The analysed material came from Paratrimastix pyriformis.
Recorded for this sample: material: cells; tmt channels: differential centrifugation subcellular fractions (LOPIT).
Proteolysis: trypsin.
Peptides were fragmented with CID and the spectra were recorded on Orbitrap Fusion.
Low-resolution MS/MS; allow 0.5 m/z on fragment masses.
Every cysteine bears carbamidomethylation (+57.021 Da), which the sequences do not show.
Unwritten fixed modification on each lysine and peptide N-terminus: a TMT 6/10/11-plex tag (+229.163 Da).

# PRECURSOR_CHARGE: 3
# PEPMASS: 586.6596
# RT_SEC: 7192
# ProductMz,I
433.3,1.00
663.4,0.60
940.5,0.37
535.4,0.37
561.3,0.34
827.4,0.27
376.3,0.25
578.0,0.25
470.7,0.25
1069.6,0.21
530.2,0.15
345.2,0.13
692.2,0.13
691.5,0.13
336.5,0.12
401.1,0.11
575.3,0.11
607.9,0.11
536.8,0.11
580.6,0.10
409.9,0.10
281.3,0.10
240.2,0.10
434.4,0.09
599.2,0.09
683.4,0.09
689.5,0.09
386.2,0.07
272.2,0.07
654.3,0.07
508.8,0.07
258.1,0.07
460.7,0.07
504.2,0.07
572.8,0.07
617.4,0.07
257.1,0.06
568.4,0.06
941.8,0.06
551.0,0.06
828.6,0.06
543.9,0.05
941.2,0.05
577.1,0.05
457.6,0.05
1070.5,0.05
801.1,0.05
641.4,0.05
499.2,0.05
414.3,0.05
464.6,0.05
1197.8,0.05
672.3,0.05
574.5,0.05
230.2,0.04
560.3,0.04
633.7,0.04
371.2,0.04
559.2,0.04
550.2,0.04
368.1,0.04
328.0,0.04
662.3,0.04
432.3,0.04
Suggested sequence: YFTWIEQQGK 99%
PTMs: only the fixed ones
Formula: C78[13C]8H126N16[15N]2O21
Calculated monoisotopic mass: 1756.9554 Da
Error: +0.9 ppm
Bonds covered: 8 of 9
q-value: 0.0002
Protein: Trehalase (PAPYR_6111, A0ABQ8UFV5)
Location: 1013-1022
Protein's organism: Paratrimastix pyriformis
Stretches of unproven order: F2-T3
Peaks accounted for: 281.3 -> y3 2+ | 345.2 -> y4 2+ | 376.3 -> y1 | 409.9 -> y5 2+ | 433.3 -> y2 | 434.4 -> y2 13C | 470.7 -> b5 2+ | 535.4 -> b6 2+ | 561.3 -> y3 | 580.6 -> p-H2O 3+ | 599.2 -> b7 2+ | 641.4 -> b3 | 663.4 -> b8 2+ | 683.4 -> y9 2+ | 689.5 -> y4 | 692.2 -> b9 2+ | 827.4 -> b4 | 940.5 -> b5 | 1069.6 -> b6 | 1070.5 -> b6 13C